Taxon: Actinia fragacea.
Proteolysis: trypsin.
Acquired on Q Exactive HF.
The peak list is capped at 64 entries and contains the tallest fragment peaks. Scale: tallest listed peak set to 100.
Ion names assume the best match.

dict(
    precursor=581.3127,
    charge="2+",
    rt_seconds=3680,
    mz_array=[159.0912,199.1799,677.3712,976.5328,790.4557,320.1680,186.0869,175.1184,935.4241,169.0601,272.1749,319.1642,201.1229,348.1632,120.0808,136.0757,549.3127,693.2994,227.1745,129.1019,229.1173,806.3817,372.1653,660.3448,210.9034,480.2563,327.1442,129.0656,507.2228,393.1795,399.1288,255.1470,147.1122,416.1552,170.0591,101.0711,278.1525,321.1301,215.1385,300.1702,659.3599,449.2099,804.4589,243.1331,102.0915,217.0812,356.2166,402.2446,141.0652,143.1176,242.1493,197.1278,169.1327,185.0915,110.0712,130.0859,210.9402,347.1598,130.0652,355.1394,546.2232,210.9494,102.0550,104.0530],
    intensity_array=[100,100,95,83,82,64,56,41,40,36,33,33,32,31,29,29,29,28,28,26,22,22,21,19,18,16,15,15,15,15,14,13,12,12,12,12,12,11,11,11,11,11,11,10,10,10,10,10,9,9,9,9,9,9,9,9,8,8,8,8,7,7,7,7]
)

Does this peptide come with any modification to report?
Nope.

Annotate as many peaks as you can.
101.0711 is immonium Q, 120.0808 is immonium F, 159.0912 is immonium W, 169.0601 is b2-17, 175.1184 is y1, 186.0869 is b2, 242.1493 is internal-IQ, 272.1749 is internal-WI-28, 300.1702 is internal-WI, 355.1394 is b3-17, 372.1653 is b3, 402.2446 is y3, 480.2563 is y7-17^2, 549.3127 is y4, 660.3448 is y5-17, 677.3712 is y5, 790.4557 is y6, 976.5328 is y7

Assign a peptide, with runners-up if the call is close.
GQWIQFNLR
Match confidence: confident
Runners-up: none